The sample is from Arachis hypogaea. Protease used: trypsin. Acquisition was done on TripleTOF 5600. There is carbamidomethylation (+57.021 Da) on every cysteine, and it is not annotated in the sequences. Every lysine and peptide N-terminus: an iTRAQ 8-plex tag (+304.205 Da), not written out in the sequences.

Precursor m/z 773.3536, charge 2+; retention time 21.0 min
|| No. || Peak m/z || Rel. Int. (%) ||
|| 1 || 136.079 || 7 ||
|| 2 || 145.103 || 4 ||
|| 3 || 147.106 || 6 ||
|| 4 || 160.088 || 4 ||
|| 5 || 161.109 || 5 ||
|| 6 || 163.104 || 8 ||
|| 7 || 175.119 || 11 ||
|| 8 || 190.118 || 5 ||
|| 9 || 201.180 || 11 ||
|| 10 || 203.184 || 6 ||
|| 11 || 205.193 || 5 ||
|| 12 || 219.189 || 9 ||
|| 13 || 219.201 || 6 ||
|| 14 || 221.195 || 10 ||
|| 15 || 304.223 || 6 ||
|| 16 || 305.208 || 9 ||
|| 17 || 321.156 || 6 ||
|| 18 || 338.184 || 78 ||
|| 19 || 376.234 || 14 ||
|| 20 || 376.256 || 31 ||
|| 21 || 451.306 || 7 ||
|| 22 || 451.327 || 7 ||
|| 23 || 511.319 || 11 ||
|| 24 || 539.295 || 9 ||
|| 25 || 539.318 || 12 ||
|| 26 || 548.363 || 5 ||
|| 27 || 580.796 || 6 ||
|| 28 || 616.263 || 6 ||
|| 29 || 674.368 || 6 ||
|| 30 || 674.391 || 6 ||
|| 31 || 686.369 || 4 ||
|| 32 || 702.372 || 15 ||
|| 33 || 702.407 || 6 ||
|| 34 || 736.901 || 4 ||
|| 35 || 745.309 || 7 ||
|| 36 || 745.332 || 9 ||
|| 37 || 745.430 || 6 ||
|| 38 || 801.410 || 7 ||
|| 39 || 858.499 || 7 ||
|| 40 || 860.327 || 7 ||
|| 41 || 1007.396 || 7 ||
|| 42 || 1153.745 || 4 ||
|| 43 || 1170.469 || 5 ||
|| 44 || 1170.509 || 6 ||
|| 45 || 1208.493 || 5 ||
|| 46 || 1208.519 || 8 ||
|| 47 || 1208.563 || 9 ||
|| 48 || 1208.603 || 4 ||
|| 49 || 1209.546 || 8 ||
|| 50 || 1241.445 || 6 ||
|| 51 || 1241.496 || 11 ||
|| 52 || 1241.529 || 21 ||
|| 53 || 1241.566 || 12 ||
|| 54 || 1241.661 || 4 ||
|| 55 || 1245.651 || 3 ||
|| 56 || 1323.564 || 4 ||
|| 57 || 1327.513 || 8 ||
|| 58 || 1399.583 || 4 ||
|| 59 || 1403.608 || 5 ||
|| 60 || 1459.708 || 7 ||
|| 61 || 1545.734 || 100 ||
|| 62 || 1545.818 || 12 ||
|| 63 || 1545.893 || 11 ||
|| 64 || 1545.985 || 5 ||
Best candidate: AYFDEYDYR (99%)
Molecular formula: C65[13C]7H96N15[15N]O22 | Mass error: -10.6 ppm | Intensity explained: 31% | Backbone bonds with an ion: 7 of 8 | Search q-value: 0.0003 | Neutral mass: 1544.693 Da
Annotated peaks: 175.12 [y1], 321.16 [y2-NH3], 338.18 [y2], 376.26 [b1], 511.32 [a2], 539.32 [b2], 616.26 [y4], 686.37 [b3], 745.31 [y5], 801.41 [b4], 860.33 [y6], 1007.40 [y7], 1170.47 [y8], 1208.56 [b7]